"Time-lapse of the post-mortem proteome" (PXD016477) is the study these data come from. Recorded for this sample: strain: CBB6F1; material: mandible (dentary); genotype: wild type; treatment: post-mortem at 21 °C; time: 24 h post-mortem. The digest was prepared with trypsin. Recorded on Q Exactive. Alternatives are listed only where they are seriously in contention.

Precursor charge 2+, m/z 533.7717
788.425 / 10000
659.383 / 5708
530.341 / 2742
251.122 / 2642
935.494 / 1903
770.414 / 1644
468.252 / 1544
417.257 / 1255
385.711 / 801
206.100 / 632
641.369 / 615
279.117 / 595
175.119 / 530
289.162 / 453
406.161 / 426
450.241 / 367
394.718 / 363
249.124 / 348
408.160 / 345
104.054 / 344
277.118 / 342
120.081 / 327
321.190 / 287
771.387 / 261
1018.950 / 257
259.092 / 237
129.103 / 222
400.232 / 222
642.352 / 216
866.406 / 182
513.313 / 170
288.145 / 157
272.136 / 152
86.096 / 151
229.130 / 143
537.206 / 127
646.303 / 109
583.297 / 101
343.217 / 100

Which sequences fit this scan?
  MFEELKNR | 99%

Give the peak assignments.
175.119 → y1
289.162 → y2
417.257 → y3
530.341 → y4
659.383 → y5
788.425 → y6
394.718 → y6++
935.494 → y7
468.252 → y7++
279.117 → b2
408.160 → b3
537.206 → b4
272.136 → y2-NH3
400.232 → y3-NH3
513.313 → y4-NH3
641.369 → y5-H2O
642.352 → y5-NH3
321.190 → y5-H2O++
770.414 → y6-H2O
385.711 → y6-H2O++
251.122 → a2
249.124 → internal FE-CO
259.092 → internal EE
277.118 → internal FE
406.161 → internal FEE
86.096 → imm(L/I)
104.054 → imm(M)
120.081 → imm(F)